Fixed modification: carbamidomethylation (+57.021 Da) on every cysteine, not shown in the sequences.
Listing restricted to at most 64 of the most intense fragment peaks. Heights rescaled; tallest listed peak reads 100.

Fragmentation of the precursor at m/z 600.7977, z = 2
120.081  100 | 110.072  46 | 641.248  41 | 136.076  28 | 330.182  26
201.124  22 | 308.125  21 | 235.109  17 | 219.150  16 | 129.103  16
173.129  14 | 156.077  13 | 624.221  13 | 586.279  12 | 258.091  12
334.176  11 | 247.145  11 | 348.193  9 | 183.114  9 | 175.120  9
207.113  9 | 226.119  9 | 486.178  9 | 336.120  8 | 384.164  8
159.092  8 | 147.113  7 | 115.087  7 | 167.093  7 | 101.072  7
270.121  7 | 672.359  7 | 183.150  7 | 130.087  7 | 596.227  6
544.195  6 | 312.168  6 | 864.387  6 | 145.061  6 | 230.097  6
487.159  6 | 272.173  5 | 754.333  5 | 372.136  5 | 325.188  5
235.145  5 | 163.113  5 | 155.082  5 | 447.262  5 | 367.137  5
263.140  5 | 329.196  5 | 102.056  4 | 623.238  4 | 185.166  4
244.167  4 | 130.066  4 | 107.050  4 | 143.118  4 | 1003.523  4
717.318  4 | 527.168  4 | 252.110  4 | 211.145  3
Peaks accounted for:
- imm H, 110.072
- imm F, 120.081
- y1, 156.077
- a2, 173.129
- b2-H2O, 183.114
- internal IP-CO, 183.150
- b2, 201.124
- internal SF-CO, 207.113
- internal IP, 211.145
- internal FV-CO, 219.150
- internal PC-CO, 230.097
- internal SF, 235.109
- internal FV, 247.145
- y2-H2O, 252.110
- internal PC, 258.091
- y2, 270.121
- b3-H2O, 330.182
- internal SFV, 334.176
- b3, 348.193
- y3-NH3, 367.137
- internal PCN, 372.136
- y3, 384.164
- b4, 447.262
- internal PCNN, 486.178
- y4-NH3, 527.168
- y4, 544.195
- y5-NH3, 624.221
- y5, 641.248
- y6, 754.333
Best match: ISFVIPCNNH
ID confidence: firm, 99%
PTMs: only the fixed ones
Molecular formula: C53H81N15O15S
Calculated mass: 1199.5757 Da
Error: +4.3 ppm
Intensity explained: 64%
Backbone bonds with an ion: 8 of 9
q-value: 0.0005
Organism: Equus caballus

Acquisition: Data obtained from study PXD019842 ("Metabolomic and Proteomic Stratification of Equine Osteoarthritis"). Derived from Equus caballus. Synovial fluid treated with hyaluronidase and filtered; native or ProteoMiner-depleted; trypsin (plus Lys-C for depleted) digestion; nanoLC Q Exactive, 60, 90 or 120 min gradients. The sample: material: synovial fluid; extract: native (no depletion). For digestion, trypsin was used. Which instrument? Q Exactive.